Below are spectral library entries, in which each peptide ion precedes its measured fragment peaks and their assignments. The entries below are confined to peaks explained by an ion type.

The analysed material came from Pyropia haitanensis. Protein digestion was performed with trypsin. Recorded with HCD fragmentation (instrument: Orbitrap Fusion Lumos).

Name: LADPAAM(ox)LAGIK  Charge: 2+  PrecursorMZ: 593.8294
129.101 39 y1-H2O+
130.086 17 y1-NH3+
141.102 15 internal PA-CO
147.113 42 y1+
157.133 77 a2+
169.098 14 internal PA
185.094 16 internal DP-CO
185.128 63 b2+
213.087 13 internal DP
284.127 28 internal ADP
300.157 51 b3+
317.220 25 y3+
388.258 20 y4+
412.254 12 y9-CH4SO++
444.257 100 y9++
501.349 20 y5+
648.375 34 y6+
719.411 58 y7+
790.448 47 y8+
887.502 93 y9+
1002.535 33 y10+
1003.534 33 y10+ isotope
1073.578 18 y11+
Reliability: 0.99

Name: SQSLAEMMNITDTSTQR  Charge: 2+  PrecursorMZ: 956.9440
175.119 30 y1+
216.097 41 b2+
285.119 35 b3-H2O+
592.301 41 y5+
707.335 25 y6+
808.390 71 y7+
1035.510 61 y9+
1166.556 100 y10+
1297.590 93 y11+
1426.640 97 y12+
1497.652 89 y13+
Reliability: 0.99

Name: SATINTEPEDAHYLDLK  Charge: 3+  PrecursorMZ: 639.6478
159.076 20 b2+
187.144 42 internal TI-CO
188.102 6 internal NT-CO
198.087 9 internal NT-H2O
215.140 8 internal TI
216.098 24 internal NT
227.102 5 internal EP
228.135 6 internal IN
242.114 26 b3-H2O+
260.125 27 b3+
260.197 41 y2+
327.130 9 internal NTE-H2O
329.181 6 internal TIN
342.132 6 internal PED
345.140 5 internal NTE
355.197 10 b4-H2O+
375.226 5 y3+
488.308 6 y4+
600.805 47 y10++
651.376 13 y5+
656.323 14 y11-H2O++
656.822 15 y11-NH3++
715.308 5 b13++
715.858 6 y12++
763.866 9 y13-H2O++
764.360 15 y13-NH3++
772.871 10 y13++
788.434 11 y6+
829.418 5 y14++
859.472 12 y7+
974.511 11 y8+
1103.537 6 y9+
1182.585 6 y10-H2O+
1183.588 6 y10-NH3+
1200.601 100 y10+
1329.645 11 y11+
Reliability: 0.99

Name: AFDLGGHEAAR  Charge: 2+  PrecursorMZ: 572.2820
110.071 16 imm(H)
120.081 21 imm(F)
175.120 14 y1+
191.117 31 a2+
219.113 12 b2+
246.155 18 y2+
334.145 43 b3+
349.169 17 y7++
428.226 16 y4-H2O+
536.758 16 y10++
563.756 26 parent-NH3++
583.294 18 y5+
640.320 18 y6+
697.340 100 y7+
810.418 28 y8+
898.398 15 b9+
925.445 49 y9+
Reliability: 0.99